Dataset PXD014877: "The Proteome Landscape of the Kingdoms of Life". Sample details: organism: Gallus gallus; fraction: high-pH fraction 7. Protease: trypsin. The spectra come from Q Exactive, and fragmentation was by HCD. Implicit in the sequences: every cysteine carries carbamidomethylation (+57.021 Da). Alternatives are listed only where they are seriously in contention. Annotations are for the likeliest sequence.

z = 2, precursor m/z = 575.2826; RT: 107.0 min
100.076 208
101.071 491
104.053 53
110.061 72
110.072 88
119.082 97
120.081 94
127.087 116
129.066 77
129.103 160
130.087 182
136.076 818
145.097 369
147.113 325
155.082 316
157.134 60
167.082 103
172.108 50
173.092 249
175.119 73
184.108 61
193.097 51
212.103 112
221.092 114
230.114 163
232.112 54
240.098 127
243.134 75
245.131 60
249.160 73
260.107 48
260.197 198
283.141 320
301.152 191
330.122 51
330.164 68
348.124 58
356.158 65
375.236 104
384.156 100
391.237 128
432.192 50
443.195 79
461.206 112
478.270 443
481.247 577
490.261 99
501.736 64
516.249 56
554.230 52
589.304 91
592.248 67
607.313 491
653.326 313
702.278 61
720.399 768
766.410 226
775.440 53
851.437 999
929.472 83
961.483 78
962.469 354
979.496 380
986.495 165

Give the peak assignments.
175.12 is y1 | 375.24 is y3 | 490.26 is y4 | 653.33 is y5 | 766.41 is y6 | 929.47 is y7 | 986.50 is y8 | 221.09 is b2 | 384.16 is b3 | 193.10 is a2 | 356.16 is a3 | 136.08 is immonium Y

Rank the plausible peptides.
YGYLYDLSR
Assignment confidence: 0.99

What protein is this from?
NBAS subunit of NRZ tethering complex (NBAS, A0A8V0XHP1, Gallus gallus), residues 1990 to 1998 (other genes whose proteins hold it: 1).

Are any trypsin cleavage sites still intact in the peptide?
No missed sites.